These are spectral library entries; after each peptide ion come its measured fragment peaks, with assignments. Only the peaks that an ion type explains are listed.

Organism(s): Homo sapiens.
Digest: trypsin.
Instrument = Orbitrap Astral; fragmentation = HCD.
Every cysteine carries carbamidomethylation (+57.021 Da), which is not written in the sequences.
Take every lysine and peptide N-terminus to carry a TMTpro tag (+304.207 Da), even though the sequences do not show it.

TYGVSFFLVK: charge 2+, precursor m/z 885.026
<peaks>
120.081;357 (immonium F)
136.076;182 (immonium Y)
261.158;98 (FL internal)
305.216;404 (whole tag)
378.267;113 (a1)
382.175;114 (SFF internal)
406.259;596 (b1)
451.319;1000 (y1)
541.330;99 (a2)
550.393;405 (y2)
569.323;159 (b2)
626.345;400 (b3)
697.420;330 (a4)
725.416;390 (b4)
794.442;157 (b5-H2O)
810.538;198 (y4)
812.452;583 (b5)
941.501;195 (b6-H2O)
957.625;172 (y5)
959.508;291 (b6)
1044.649;102 (y6)
1106.579;577 (b7)
1201.652;118 (b8-H2O)
1219.656;471 (b8)
1363.792;179 (y9)
</peaks>
Confidence: firm

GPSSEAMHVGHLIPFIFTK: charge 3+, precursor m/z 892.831
<peaks>
110.071;630 (immonium H)
294.155;291 (HVG internal)
358.213;459 (IPF internal)
451.321;780 (y1)
520.304;215 (y6-NH3²⁺)
551.267;206 (b8²⁺)
552.368;199 (y2)
591.799;142 (b9-H2O²⁺)
629.310;311 (b10²⁺)
629.814;472 (b10²⁺ M+1)
688.834;182 (b11-H2O²⁺)
762.397;184 (b5)
812.514;177 (y4)
833.429;555 (b6)
964.465;397 (b7)
965.475;441 (b7 M+1)
1056.644;1000 (y6)
1101.103;134 (y17-NH3²⁺)
1169.728;226 (y7)
</peaks>
Confidence: firm

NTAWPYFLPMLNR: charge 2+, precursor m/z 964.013
<peaks>
159.092;259 (immonium W)
175.118;382 (y1)
289.161;203 (y2)
419.256;195 (b1)
520.302;281 (b2)
591.341;543 (b3)
630.337;1000 (y5)
749.425;164 (a4)
777.418;453 (b4)
1150.602;198 (y9)
1184.608;186 (b7)
1336.669;159 (y10)
1407.714;564 (y11)
</peaks>
Confidence: firm

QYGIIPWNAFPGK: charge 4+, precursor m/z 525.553
<peaks>
120.081;639 (immonium F)
136.075;156 (immonium Y)
159.092;95 (immonium W)
256.144;174 (PW-CO internal)
284.140;313 (PW internal)
301.129;53 (WN internal)
303.200;133 (y3²⁺)
305.213;59 (whole tag)
333.154;34 (NAF internal)
372.167;69 (WNA internal)
398.181;349 (PWN internal)
405.278;49 (a1)
433.272;387 (b1)
451.318;104 (y1)
469.218;399 (PWNA internal)
508.341;225 (y2)
568.340;49 (a2)
596.335;92 (b2)
605.393;1000 (y3)
610.838;66 (y8²⁺)
616.288;39 (PWNAF internal)
653.359;588 (b3)
738.449;184 (a4)
752.461;81 (y4)
766.442;656 (b4)
823.501;37 (y5)
879.526;521 (b5)
937.544;33 (y6)
</peaks>
Confidence: firm

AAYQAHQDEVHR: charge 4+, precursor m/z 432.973
<peaks>
110.072;624 (immonium H)
136.075;1000 (immonium Y)
175.118;316 (y1)
305.214;315 (whole tag)
307.486;166 (y7³⁺)
376.248;348 (b1)
447.289;719 (b2)
460.721;191 (y7²⁺)
473.756;97 (b6²⁺)
540.281;154 (y4)
551.753;127 (y9-NH3²⁺)
655.322;118 (y5)
677.314;165 (y11²⁺)
766.348;205 (y6-NH3)
783.377;224 (y6)
</peaks>
Confidence: firm